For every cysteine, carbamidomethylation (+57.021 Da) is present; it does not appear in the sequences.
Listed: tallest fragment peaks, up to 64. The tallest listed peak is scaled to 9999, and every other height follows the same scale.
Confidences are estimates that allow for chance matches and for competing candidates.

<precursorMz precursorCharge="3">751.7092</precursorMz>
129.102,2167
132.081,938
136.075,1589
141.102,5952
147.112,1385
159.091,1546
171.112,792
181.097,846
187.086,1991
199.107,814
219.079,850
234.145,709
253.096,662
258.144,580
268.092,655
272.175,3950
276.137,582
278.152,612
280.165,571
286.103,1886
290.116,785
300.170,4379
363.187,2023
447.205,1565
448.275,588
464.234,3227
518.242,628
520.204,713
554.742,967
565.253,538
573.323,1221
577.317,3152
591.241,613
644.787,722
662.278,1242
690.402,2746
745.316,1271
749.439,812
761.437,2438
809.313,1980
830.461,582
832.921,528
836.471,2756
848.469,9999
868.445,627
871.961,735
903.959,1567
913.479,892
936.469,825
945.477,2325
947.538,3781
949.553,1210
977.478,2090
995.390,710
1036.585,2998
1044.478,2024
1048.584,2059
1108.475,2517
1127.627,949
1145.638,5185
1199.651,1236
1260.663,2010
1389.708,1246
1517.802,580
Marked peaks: 129.102 y1-H2O | 147.112 y1 | 159.091 imm. W | 171.112 internal PT-CO | 181.097 internal PT-H2O | 199.107 internal PT | 219.079 internal M[+15.9949]A | 258.144 y2-H2O | 272.175 a2 | 276.137 internal M[+15.9949]K | 290.116 internal M[+15.9949]AA | 300.170 b2 | 363.187 y3 | 447.205 b3 | 464.234 y4 | 518.242 b4 | 520.204 internal M[+15.9949]KED | 554.742 b9(2+) | 573.323 y11(2+) | 577.317 y5 | 644.787 b11-H2O(2+) | 690.402 y6 | 761.437 y7 | 830.461 y8-H2O | 832.921 y15(2+) | 848.469 y8 | 868.445 y16(2+) | 871.961 y17-CH4SO(2+) | 903.959 y17(2+) | 945.477 y18-CH4SO(2+) | 947.538 y9 | 977.478 y18(2+) | 1044.478 b9-CH4SO | 1048.584 y10 | 1108.475 b9 | 1127.627 y11-H2O | 1145.638 y11 | 1260.663 y12 | 1389.708 y13 | 1517.802 y14
Putative peptide: LWM[+15.9949]AAM[+15.9949]KEDPTVSALLTSEK
Confidence in the match: 99%
Theoretical neutral mass: 2252.1069 Da
Bond coverage: 17 of 19
From protein: Glutathione S-transferase omega-1 (GSTO1, P78417)
Protein positions: 201-220
Organism: Homo sapiens
Precursor neutral mass: 2252.106 Da
Order not shown by the fragments: L1-W2, S18-E19

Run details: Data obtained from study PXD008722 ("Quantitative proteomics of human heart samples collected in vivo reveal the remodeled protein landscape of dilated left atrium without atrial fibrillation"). The sample originates from Homo sapiens. The proteins were cleaved with trypsin. MS/MS on Q Exactive, fragmentation by HCD.